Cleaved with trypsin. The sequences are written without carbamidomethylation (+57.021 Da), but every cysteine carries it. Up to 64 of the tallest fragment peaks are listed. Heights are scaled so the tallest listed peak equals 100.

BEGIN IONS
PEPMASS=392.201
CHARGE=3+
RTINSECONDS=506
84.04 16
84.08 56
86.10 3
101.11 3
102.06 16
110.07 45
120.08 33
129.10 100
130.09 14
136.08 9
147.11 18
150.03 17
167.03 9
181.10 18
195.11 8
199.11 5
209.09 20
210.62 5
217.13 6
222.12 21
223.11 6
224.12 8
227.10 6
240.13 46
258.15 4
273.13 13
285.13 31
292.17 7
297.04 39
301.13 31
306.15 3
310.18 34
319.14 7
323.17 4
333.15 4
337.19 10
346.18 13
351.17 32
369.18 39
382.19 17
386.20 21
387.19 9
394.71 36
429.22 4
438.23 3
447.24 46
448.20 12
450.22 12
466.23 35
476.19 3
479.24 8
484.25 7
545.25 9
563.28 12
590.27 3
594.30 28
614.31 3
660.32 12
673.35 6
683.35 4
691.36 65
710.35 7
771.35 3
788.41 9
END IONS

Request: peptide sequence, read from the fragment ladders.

Charge 3+ and m/z 392.201 put the neutral mass of the precursor at 1173.581 Da.

The y ions, taken from the C-terminus, build up from water plus a proton (19.018):
y1 147.11: +128.09 = K
y2 310.18: +163.07 = Y
y3 447.24: +137.06 = H
y4 594.30: +147.06 = F
y5 691.36: +97.06 = P
y6 788.41: +97.05 = P
Spacing between the final y ion and MH+: 386.18 = unidentified residues

b fragments, read from the N-terminus, starting with one proton (1.007):
b2 258.15: +257.14 = possibly E + K, or R + T
b3 387.19: +129.04 = E
b4 484.25: +97.06 = P

What the steps support is <gap 257.14>EPPFHYK; they leave the rest open.

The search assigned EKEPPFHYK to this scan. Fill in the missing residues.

Gap 257.14 -> EK (257.138)
The peptide's calculated mass is 1173.582 Da.

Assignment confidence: very strong, 99%
Peaks accounted for: 84.04 -> immonium E-H2O | 84.08 -> immonium K-NH3 | 101.11 -> immonium K | 102.06 -> a1 | 110.07 -> immonium H | 120.08 -> immonium F | 129.10 -> y1-H2O | 130.09 -> y1-NH3 | 136.08 -> immonium Y | 147.11 -> y1 | 195.11 -> int PP | 199.11 -> int EP-CO | 209.09 -> int EP-H2O | 224.12 -> y3²⁺ | 227.10 -> int EP | 240.13 -> b2-H2O | 258.15 -> b2 | 273.13 -> int HY-CO | 285.13 -> int FH | 292.17 -> y2-H2O | 301.13 -> int HY | 310.18 -> y2 | 346.18 -> y5²⁺ | 369.18 -> b3-H2O | 382.19 -> int PFH | 386.20 -> precursor-H2O³⁺ | 387.19 -> b3 | 394.71 -> y6²⁺ | 429.22 -> y3-H2O | 447.24 -> y3 | 448.20 -> int FHY | 450.22 -> y7-H2O²⁺ | 466.23 -> b4-H2O | 479.24 -> int PPFH | 484.25 -> b4 | 545.25 -> int PFHY | 563.28 -> b5-H2O | 594.30 -> y4 | 691.36 -> y5 | 710.35 -> b6-H2O | 788.41 -> y6